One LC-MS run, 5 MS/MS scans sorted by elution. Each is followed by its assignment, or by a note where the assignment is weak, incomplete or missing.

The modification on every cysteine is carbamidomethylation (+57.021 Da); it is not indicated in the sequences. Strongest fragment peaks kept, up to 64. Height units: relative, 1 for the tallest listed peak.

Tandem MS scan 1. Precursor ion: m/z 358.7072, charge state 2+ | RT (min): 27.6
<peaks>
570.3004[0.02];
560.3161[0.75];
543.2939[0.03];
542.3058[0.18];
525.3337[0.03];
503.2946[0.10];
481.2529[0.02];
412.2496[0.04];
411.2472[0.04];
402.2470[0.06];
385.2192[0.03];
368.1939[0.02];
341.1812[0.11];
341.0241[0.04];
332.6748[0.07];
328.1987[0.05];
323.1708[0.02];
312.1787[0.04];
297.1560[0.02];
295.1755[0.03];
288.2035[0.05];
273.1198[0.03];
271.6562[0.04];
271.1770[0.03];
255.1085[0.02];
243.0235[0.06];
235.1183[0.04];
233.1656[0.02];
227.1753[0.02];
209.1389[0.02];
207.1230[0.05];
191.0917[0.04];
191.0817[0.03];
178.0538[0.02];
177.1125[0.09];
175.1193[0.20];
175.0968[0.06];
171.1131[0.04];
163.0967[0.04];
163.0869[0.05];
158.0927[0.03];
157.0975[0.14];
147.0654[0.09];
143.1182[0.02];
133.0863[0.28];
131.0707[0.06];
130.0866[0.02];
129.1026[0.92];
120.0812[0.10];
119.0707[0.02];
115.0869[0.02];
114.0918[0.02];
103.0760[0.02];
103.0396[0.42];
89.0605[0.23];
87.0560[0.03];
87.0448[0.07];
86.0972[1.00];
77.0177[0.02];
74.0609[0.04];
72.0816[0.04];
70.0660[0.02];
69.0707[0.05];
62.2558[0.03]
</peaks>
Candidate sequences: unassigned

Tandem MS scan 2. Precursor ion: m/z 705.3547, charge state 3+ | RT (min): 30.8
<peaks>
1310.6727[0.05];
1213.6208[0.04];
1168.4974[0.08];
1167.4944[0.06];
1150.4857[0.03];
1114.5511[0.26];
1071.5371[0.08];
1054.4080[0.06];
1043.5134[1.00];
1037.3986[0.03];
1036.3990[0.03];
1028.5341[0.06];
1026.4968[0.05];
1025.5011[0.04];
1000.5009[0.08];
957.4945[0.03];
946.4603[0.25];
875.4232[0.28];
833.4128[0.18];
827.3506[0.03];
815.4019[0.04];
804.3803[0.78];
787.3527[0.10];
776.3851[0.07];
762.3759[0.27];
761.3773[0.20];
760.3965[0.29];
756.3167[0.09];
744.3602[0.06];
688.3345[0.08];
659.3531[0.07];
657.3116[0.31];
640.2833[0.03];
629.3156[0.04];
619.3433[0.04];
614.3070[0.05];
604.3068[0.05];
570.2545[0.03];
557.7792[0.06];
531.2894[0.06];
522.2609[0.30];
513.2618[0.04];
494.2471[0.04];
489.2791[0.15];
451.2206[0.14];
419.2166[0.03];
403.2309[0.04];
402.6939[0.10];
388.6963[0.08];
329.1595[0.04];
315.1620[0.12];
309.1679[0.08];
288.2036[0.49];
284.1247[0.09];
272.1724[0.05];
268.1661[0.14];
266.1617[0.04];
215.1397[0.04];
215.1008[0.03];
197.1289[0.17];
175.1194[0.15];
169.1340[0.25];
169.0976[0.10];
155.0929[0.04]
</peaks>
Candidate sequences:
* HK[Carbamyl]QGYFPVAPADTQQDIR, moderate
* [Carbamyl]-HKQGYFPVAPADTQQDIR, very low
Fragment matches for the first candidate:
<peaks>
1310.6727[0.05] "y12";
1213.6208[0.04] "y11";
1168.4974[0.08] "n/a";
1167.4944[0.06] "n/a";
1150.4857[0.03] "n/a";
1114.5511[0.26] "y10";
1071.5371[0.08] "b9";
1054.4080[0.06] "n/a";
1043.5134[1.00] "y9";
1037.3986[0.03] "n/a";
1036.3990[0.03] "n/a";
1028.5341[0.06] "n/a";
1026.4968[0.05] "y9-NH3";
1025.5011[0.04] "y9-H2O";
1000.5009[0.08] "b8";
957.4945[0.03] "n/a";
946.4603[0.25] "y8";
875.4232[0.28] "y7";
833.4128[0.18] "n/a";
827.3506[0.03] "n/a";
815.4019[0.04] "n/a";
804.3803[0.78] "b6";
787.3527[0.10] "b6-NH3";
776.3851[0.07] "a6";
762.3759[0.27] "n/a";
761.3773[0.20] "n/a";
760.3965[0.29] "y6";
756.3167[0.09] "n/a";
744.3602[0.06] "n/a";
688.3345[0.08] "n/a";
659.3531[0.07] "y5";
657.3116[0.31] "b5";
640.2833[0.03] "b5-NH3";
629.3156[0.04] "a5";
619.3433[0.04] "n/a";
614.3070[0.05] "n/a";
604.3068[0.05] "n/a";
570.2545[0.03] "n/a";
557.7792[0.06] "y10^2+";
531.2894[0.06] "y4";
522.2609[0.30] "y9^2+";
513.2618[0.04] "n/a";
494.2471[0.04] "b4";
489.2791[0.15] "n/a";
451.2206[0.14] "b7^2+";
419.2166[0.03] "b3-H2O";
403.2309[0.04] "y3";
402.6939[0.10] "b6^2+";
388.6963[0.08] "n/a";
329.1595[0.04] "b5^2+";
315.1620[0.12] "n/a";
309.1679[0.08] "b2";
288.2036[0.49] "y2";
284.1247[0.09] "int(PAD)";
272.1724[0.05] "n/a";
268.1661[0.14] "int(PVA)";
266.1617[0.04] "n/a";
215.1397[0.04] "n/a";
215.1008[0.03] "n/a";
197.1289[0.17] "int(PV)";
175.1194[0.15] "y1";
169.1340[0.25] "int(PV-CO)";
169.0976[0.10] "int(AP)";
155.0929[0.04] "n/a"
</peaks>

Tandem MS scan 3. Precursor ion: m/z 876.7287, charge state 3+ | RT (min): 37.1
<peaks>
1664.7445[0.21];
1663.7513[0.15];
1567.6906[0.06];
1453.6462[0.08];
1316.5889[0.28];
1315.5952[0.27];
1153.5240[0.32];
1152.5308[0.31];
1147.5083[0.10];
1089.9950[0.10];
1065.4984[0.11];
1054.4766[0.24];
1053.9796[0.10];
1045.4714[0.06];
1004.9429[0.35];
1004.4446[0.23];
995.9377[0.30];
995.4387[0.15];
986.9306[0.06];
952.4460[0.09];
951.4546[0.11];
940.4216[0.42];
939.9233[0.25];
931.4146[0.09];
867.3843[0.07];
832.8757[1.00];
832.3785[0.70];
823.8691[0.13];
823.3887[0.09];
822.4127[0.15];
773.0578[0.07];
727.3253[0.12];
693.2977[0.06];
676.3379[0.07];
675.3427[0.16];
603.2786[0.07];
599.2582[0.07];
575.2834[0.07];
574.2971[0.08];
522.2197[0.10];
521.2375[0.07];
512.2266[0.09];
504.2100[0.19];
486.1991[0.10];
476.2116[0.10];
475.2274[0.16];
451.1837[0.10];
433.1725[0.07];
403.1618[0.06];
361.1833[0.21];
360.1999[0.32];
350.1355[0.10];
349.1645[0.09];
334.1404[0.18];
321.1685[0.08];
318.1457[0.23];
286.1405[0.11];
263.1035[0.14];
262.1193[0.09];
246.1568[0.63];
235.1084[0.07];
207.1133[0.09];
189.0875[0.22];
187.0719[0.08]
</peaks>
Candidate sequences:
* TSFN[Deamidated]AVEGASPGGHYSNEFTVDNAR, high
Fragment matches:
<peaks>
1664.7445[0.21] "y15 isotope";
1663.7513[0.15] "y15";
1567.6906[0.06] "n/a";
1453.6462[0.08] "n/a";
1316.5889[0.28] "y11 isotope";
1315.5952[0.27] "y11";
1153.5240[0.32] "y10 isotope";
1152.5308[0.31] "y10";
1147.5083[0.10] "n/a";
1089.9950[0.10] "n/a";
1065.4984[0.11] "y9";
1054.4766[0.24] "y20^2+ isotope";
1053.9796[0.10] "y20^2+";
1045.4714[0.06] "y20-NH3^2+";
1004.9429[0.35] "y19^2+ isotope";
1004.4446[0.23] "y19^2+";
995.9377[0.30] "y19-NH3^2+";
995.4387[0.15] "y19-H2O^2+";
986.9306[0.06] "n/a";
952.4460[0.09] "n/a";
951.4546[0.11] "y8";
940.4216[0.42] "y18^2+ isotope";
939.9233[0.25] "y18^2+";
931.4146[0.09] "y18-NH3^2+";
867.3843[0.07] "y16-NH3^2+";
832.8757[1.00] "y15^2+ isotope";
832.3785[0.70] "y15^2+";
823.8691[0.13] "y15-NH3^2+";
823.3887[0.09] "n/a";
822.4127[0.15] "y7";
773.0578[0.07] "n/a";
727.3253[0.12] "n/a";
693.2977[0.06] "n/a";
676.3379[0.07] "n/a";
675.3427[0.16] "y6";
603.2786[0.07] "b6-H2O";
599.2582[0.07] "int(PGGHYS)";
575.2834[0.07] "n/a";
574.2971[0.08] "y5";
522.2197[0.10] "b5";
521.2375[0.07] "n/a";
512.2266[0.09] "int(PGGHY)";
504.2100[0.19] "b5-H2O";
486.1991[0.10] "n/a";
476.2116[0.10] "n/a";
475.2274[0.16] "y4";
451.1837[0.10] "b4";
433.1725[0.07] "b4-H2O";
403.1618[0.06] "n/a";
361.1833[0.21] "n/a";
360.1999[0.32] "y3";
350.1355[0.10] "int(SFN[Deamidated])";
349.1645[0.09] "int(PGGH)";
334.1404[0.18] "int(FN[Deamidated]A)";
321.1685[0.08] "n/a";
318.1457[0.23] "b3-H2O";
286.1405[0.11] "int(N[Deamidated]AV)";
263.1035[0.14] "int(FN[Deamidated])";
262.1193[0.09] "n/a";
246.1568[0.63] "y2";
235.1084[0.07] "int(SF)";
207.1133[0.09] "int(SF-CO)";
189.0875[0.22] "b2";
187.0719[0.08] "int(N[Deamidated]A)"
</peaks>

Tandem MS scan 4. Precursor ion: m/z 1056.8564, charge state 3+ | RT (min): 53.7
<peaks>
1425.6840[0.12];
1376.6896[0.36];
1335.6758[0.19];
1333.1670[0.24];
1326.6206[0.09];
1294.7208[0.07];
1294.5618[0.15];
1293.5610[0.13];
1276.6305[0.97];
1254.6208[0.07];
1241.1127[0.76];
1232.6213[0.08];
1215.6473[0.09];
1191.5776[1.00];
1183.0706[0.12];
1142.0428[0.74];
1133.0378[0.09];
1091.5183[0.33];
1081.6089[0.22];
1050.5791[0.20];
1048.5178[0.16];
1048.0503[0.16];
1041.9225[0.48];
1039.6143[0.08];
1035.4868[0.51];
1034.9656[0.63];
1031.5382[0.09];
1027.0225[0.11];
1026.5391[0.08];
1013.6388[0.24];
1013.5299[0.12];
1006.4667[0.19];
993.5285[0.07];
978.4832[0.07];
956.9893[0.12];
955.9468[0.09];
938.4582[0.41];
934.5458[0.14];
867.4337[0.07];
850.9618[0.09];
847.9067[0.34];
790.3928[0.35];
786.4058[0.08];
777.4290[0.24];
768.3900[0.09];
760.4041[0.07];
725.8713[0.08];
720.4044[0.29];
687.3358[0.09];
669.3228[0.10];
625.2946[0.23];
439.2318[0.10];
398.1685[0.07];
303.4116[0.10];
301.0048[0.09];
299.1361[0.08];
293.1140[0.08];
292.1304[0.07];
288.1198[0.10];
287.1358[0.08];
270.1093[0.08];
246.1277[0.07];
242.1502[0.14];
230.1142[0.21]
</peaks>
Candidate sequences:
* GETQSLAVVTLGTTDDEQRIDALEGEYTR at M+1, very high
Fragment matches:
<peaks>
1425.6840[0.12] "n/a";
1376.6896[0.36] "y25^2+";
1335.6758[0.19] "n/a";
1333.1670[0.24] "y24^2+";
1326.6206[0.09] "n/a";
1294.7208[0.07] "n/a";
1294.5618[0.15] "n/a";
1293.5610[0.13] "n/a";
1276.6305[0.97] "y23^2+";
1254.6208[0.07] "n/a";
1241.1127[0.76] "y22^2+";
1232.6213[0.08] "n/a";
1215.6473[0.09] "n/a";
1191.5776[1.00] "y21^2+";
1183.0706[0.12] "y21-NH3^2+";
1142.0428[0.74] "y20^2+";
1133.0378[0.09] "y20-H2O^2+";
1091.5183[0.33] "y19^2+";
1081.6089[0.22] "n/a";
1050.5791[0.20] "n/a";
1048.5178[0.16] "n/a";
1048.0503[0.16] "n/a";
1041.9225[0.48] "n/a";
1039.6143[0.08] "n/a";
1035.4868[0.51] "y9-H2O";
1034.9656[0.63] "y18^2+";
1031.5382[0.09] "n/a";
1027.0225[0.11] "n/a";
1026.5391[0.08] "n/a";
1013.6388[0.24] "n/a";
1013.5299[0.12] "n/a";
1006.4667[0.19] "y17^2+";
993.5285[0.07] "n/a";
978.4832[0.07] "n/a";
956.9893[0.12] "n/a";
955.9468[0.09] "y16^2+";
938.4582[0.41] "y8";
934.5458[0.14] "n/a";
867.4337[0.07] "n/a";
850.9618[0.09] "n/a";
847.9067[0.34] "y14^2+";
790.3928[0.35] "y13^2+";
786.4058[0.08] "b8";
777.4290[0.24] "n/a";
768.3900[0.09] "b8-H2O";
760.4041[0.07] "n/a";
725.8713[0.08] "y12^2+";
720.4044[0.29] "n/a";
687.3358[0.09] "b7";
669.3228[0.10] "b7-H2O";
625.2946[0.23] "y5";
439.2318[0.10] "y3";
398.1685[0.07] "b4-H2O";
303.4116[0.10] "n/a";
301.0048[0.09] "n/a";
299.1361[0.08] "n/a";
293.1140[0.08] "int(EY)";
292.1304[0.07] "n/a";
288.1198[0.10] "b3";
287.1358[0.08] "n/a";
270.1093[0.08] "b3-H2O";
246.1277[0.07] "n/a";
242.1502[0.14] "n/a";
230.1142[0.21] "int(TQ)"
</peaks>

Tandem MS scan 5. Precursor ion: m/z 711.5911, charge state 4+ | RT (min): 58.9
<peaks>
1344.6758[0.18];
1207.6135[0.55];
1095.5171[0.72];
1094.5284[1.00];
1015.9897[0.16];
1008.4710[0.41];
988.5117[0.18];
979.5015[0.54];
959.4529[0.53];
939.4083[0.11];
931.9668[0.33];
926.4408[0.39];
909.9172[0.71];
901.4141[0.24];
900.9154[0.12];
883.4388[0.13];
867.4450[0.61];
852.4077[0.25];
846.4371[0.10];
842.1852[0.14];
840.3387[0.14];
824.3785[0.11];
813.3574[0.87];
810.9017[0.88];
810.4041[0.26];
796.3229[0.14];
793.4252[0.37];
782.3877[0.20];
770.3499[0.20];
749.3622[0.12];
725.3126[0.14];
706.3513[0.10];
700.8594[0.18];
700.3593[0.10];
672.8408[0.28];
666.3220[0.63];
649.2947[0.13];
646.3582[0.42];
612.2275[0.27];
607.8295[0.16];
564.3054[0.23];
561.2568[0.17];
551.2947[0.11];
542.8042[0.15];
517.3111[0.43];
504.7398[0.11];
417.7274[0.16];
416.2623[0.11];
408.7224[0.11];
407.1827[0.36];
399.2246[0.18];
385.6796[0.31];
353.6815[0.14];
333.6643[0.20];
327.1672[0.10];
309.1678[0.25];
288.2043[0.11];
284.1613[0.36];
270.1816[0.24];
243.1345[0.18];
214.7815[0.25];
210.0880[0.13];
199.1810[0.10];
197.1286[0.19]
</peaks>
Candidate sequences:
* HK[Carbamyl]LEDM[Oxidation]IVDTEEHIDWFETQLR, moderate
* [Carbamyl]-HKLEDM[Oxidation]IVDTEEHIDWFETQLR, very low
Fragment matches for the first candidate:
<peaks>
1344.6758[0.18] "y10";
1207.6135[0.55] "y9";
1095.5171[0.72] "n/a";
1094.5284[1.00] "y8";
1015.9897[0.16] "y16^2+";
1008.4710[0.41] "n/a";
988.5117[0.18] "n/a";
979.5015[0.54] "y7";
959.4529[0.53] "y15^2+";
939.4083[0.11] "n/a";
931.9668[0.33] "n/a";
926.4408[0.39] "b7";
909.9172[0.71] "y14^2+";
901.4141[0.24] "y14-NH3^2+";
900.9154[0.12] "y14-H2O^2+";
883.4388[0.13] "n/a";
867.4450[0.61] "n/a";
852.4077[0.25] "y13^2+";
846.4371[0.10] "n/a";
842.1852[0.14] "n/a";
840.3387[0.14] "n/a";
824.3785[0.11] "n/a";
813.3574[0.87] "b6";
810.9017[0.88] "n/a";
810.4041[0.26] "n/a";
796.3229[0.14] "n/a";
793.4252[0.37] "y6";
782.3877[0.20] "n/a";
770.3499[0.20] "n/a";
749.3622[0.12] "b6-CH4SO";
725.3126[0.14] "n/a";
706.3513[0.10] "n/a";
700.8594[0.18] "n/a";
700.3593[0.10] "n/a";
672.8408[0.28] "y10^2+";
666.3220[0.63] "b5";
649.2947[0.13] "b5-NH3";
646.3582[0.42] "y5";
612.2275[0.27] "n/a";
607.8295[0.16] "n/a";
564.3054[0.23] "n/a";
561.2568[0.17] "n/a";
551.2947[0.11] "b4";
542.8042[0.15] "n/a";
517.3111[0.43] "y4";
504.7398[0.11] "n/a";
417.7274[0.16] "n/a";
416.2623[0.11] "y3";
408.7224[0.11] "n/a";
407.1827[0.36] "b6^2+";
399.2246[0.18] "n/a";
385.6796[0.31] "n/a";
353.6815[0.14] "n/a";
333.6643[0.20] "b5^2+";
327.1672[0.10] "n/a";
309.1678[0.25] "b2";
288.2043[0.11] "y2";
284.1613[0.36] "n/a";
270.1816[0.24] "n/a";
243.1345[0.18] "int(LE)";
214.7815[0.25] "n/a";
210.0880[0.13] "n/a";
199.1810[0.10] "n/a";
197.1286[0.19] "n/a"
</peaks>

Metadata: The sample was prepared from Candidatus Nitrospira inopinata. Proteomics of the comammox bacterium Nitrospira inopinata grown on guanidine or ammonium as sole substrate. The design compares protein expression between the two substrate treatments, with replicate cultures. The digestion used trypsin. Run on Q Exactive HF, fragmented with HCD.